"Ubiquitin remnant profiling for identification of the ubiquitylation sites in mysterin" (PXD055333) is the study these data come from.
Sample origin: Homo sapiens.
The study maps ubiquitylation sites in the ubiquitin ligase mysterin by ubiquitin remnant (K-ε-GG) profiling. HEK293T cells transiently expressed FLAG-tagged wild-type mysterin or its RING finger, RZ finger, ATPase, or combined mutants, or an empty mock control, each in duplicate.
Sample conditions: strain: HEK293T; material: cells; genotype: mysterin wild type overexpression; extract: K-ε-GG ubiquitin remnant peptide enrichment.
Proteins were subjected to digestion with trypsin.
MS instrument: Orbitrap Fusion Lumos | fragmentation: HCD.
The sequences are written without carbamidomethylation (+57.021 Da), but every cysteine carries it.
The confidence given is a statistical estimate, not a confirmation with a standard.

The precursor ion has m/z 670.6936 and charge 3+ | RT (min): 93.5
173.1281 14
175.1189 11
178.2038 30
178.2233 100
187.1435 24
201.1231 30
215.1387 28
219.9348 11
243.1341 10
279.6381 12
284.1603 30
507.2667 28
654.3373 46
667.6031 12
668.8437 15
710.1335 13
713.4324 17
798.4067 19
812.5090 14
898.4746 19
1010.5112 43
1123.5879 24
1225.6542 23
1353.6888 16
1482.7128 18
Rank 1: LTSLLEETLNK(gg)FNFAR 0.99
Modifications: a diglycine remnant of ubiquitin on K11
Calculated monoisotopic mass: 2009.0582 Da
Precursor error: +0.4 ppm
Explained intensity: 62%
Protein: Nuclear receptor-binding protein (NRBP1, Q9UHY1)
Protein positions: 507-522
Species: Homo sapiens
Interpreted peaks: 173.1281 internal-SL-CO | 175.1189 y1 | 187.1435 a2 | 201.1231 internal-SL | 215.1387 b2 | 243.1341 internal-LE | 284.1603 b3-H2O | 507.2667 y4 | 654.3373 y5 | 668.8437 y10-NH3^2 | 798.4067 y12^2 | 898.4746 y14^2 | 1010.5112 y7 | 1123.5879 y8 | 1353.6888 y10 | 1482.7128 y11